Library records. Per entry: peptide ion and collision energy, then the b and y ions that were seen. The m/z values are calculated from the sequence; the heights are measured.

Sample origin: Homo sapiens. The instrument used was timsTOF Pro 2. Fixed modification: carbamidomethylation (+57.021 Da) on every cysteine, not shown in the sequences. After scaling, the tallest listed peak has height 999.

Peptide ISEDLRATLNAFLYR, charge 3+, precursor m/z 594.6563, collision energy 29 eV
451.266 319 y3+
557.299 375 b10++
598.335 999 y4+
669.372 361 y5+
669.388 430 y11++
726.902 389 y12++
783.415 416 y6+
791.423 375 y13++
834.939 278 y14++
896.499 402 y7+
997.547 624 y8+

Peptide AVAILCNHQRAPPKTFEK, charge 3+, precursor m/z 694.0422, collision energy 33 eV
242.150 366 b3+
276.155 233 y2+
355.234 300 b4+
423.224 644 y3+
524.271 289 y4+
537.309 377 y9++
582.309 344 b10++
601.338 400 y10++
628.349 155 b6+
726.889 400 y12++
749.419 155 y6+
806.904 477 y13++
829.451 377 b15++
846.472 122 y7+
863.446 300 y14++
879.451 111 b8+
919.988 278 y15++
955.507 999 y16++
967.507 455 b17++
1201.669 111 y10+
1452.771 111 y12+

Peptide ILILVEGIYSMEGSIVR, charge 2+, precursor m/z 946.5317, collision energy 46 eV
227.175 626 b2+
274.187 143 y2+
340.259 999 b3+
453.344 110 b4+
474.303 395 y4+
531.325 110 y5+
552.412 230 b5+
660.367 121 y6+
681.455 121 b6+
738.476 241 b7+
791.408 461 y7+
878.440 549 y8+
1041.503 670 y9+
1154.587 230 y10+
1211.609 571 y11+
1232.696 230 b11+
1340.651 626 y12+
1439.720 241 y13+
1552.804 428 y14+
1665.888 110 y15+

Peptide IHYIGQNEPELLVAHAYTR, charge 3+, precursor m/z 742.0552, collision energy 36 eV
175.119 356 y1+
251.150 521 b2+
276.167 182 y2+
324.167 217 y5++
359.685 487 y6++
409.219 504 y7++
414.214 999 b3+
439.230 860 y3+
465.761 513 y8++
478.235 243 b8++
510.267 591 y4+
522.303 174 y9++
526.762 973 b9++
527.298 252 b4+
584.319 113 b5+
591.283 495 b10++
635.351 704 y11++
647.326 556 y5+
647.825 643 b11++
704.367 226 b12++
712.378 721 b6+
718.363 478 y6+
817.432 104 y7+
826.421 104 b7+
849.434 113 y15++
857.949 434 b15++
905.976 756 y16++
930.516 452 y8+
955.463 96 b8+
987.508 200 y17++
1043.600 478 y9+
1172.642 321 y10+
1181.559 209 b10+
1269.695 426 y11+
1294.643 304 b11+
1398.738 460 y12+
1407.727 217 b12+
1697.861 87 y15+

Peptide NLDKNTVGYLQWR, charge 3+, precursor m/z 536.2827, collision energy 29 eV
228.134 669 b2+
343.161 270 b3+
361.198 310 y2+
471.256 300 b4+
489.257 230 y3+
585.299 370 b5+
602.341 999 y4+
686.347 380 b6+
690.357 569 y11++
765.404 619 y5+
785.415 240 b7+
822.426 859 y6+
1022.542 110 y8+

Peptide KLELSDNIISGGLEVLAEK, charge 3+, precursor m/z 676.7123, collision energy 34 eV
347.193 858 y3+
400.711 565 b7++
457.253 585 b8++
460.277 464 y4+
484.313 797 b4+
557.311 747 b10++
558.319 121 y11++
559.345 484 y5+
571.345 101 b5+
614.333 242 b12++
686.372 333 b6+
688.388 898 y6+
800.415 797 b7+
858.493 565 y8+
913.499 474 b8+
915.515 404 y9+
1002.547 999 y10+
1026.583 101 b9+
1113.615 101 b10+
1115.631 212 y11+
1227.658 474 b12+
1228.715 394 y12+

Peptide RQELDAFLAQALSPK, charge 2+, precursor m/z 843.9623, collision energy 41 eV
244.166 475 y2+
414.210 164 b3+
444.282 999 y4+
515.319 557 y5+
642.321 393 b5+
714.414 164 y7+
860.426 164 b7+
1045.604 393 y10+
1243.643 753 b11+
1356.727 360 b12+
1443.759 180 b13+

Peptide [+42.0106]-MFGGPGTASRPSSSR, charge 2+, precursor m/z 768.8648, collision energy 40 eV
262.151 376 y2+
321.127 405 b2+
349.183 304 y3+
378.148 999 b3+
435.170 898 b4+
532.222 550 b5+
533.268 478 y5+
589.244 507 b6+
1004.462 594 b10+
1005.507 405 y10+
1102.560 434 y11+
1216.603 145 y13+
1275.579 159 b13+
1362.611 159 b14+

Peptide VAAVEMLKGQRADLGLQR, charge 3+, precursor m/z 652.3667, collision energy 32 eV
242.150 322 b3+
464.770 479 y8++
470.261 595 b5+
473.283 289 y4+
557.310 595 y10++
586.367 371 y5+
601.301 190 b6+
621.357 702 y11++
677.899 685 y12++
714.385 165 b7+
743.420 339 y13++
770.419 198 b15++
772.431 182 y7+
807.941 314 y14++
857.475 999 y15++
892.994 586 y16++
899.502 330 b9+
928.512 272 y17++
928.532 446 y8+
1027.560 83 b10+

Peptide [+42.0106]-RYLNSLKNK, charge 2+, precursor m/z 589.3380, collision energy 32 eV
389.251 774 y3+
589.309 951 b4+
589.367 790 y5+
703.410 999 y6+
789.425 161 b6+
1031.563 822 b8+

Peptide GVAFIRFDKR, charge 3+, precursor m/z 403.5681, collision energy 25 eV
303.214 999 y2+
418.241 549 y3+
491.285 529 y7++
526.804 709 y8++
565.309 500 y4+